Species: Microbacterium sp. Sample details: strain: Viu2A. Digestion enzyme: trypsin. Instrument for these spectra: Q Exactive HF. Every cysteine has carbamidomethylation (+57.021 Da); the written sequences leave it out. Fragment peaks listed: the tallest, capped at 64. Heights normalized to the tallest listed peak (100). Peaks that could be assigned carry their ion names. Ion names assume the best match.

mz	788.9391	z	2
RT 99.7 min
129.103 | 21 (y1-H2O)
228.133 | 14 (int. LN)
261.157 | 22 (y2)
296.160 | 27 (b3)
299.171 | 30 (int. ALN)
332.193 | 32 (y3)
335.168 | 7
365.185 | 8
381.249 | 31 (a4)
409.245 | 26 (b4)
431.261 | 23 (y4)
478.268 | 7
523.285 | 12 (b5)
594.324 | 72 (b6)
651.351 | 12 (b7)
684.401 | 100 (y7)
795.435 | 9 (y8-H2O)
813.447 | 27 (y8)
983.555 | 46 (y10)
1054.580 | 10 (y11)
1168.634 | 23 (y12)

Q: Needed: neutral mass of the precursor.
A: Taking the proton mass 1.00728 off the m/z and then multiplying by 2 gives 1575.864 Da.

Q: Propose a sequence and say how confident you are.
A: [Gln->pyro-Glu]-QIALNAGLEPGVVANK [confident]